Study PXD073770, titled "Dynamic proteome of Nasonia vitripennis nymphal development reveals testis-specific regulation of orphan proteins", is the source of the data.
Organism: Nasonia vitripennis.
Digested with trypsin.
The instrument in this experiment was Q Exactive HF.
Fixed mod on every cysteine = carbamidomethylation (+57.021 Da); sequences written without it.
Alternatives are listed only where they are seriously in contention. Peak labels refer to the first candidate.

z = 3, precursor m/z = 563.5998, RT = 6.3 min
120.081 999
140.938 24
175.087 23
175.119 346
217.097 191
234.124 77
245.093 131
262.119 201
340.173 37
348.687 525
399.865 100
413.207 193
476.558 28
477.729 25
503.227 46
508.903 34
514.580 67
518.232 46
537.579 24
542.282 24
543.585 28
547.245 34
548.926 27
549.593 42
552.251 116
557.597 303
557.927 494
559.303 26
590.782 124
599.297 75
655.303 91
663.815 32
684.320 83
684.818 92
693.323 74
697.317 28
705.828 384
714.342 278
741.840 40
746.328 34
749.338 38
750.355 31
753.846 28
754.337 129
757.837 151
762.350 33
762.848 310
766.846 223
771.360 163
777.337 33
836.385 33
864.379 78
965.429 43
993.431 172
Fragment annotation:
mz,ion
175.119,y_1
559.303,y_4
348.687,y_5^2
413.207,y_6^2
477.729,y_7^2
599.297,y_9^2
663.815,y_10^2
714.342,y_11^2
771.360,y_12^2
514.580,y_12^3
262.119,b_2
864.379,b_7
993.431,b_8
757.837,b_12^2
542.282,y_4-NH3
340.173,y_5-NH3^2
590.782,y_9-NH3^2
655.303,y_10-NH3^2
705.828,y_11-NH3^2
762.350,y_12-H2O^2
762.848,y_12-NH3^2
245.093,b_2-NH3
234.124,a_2
836.385,a_7
965.429,a_8
557.597,precursor-H2O^3
557.927,precursor-NH3^3
552.251,internal-REEH
120.081,immonium F
What it could be:
  FNTESREEHNNRR [0.99]
Elemental formula: C67H105N27O25
Precursor error: +0.0 ppm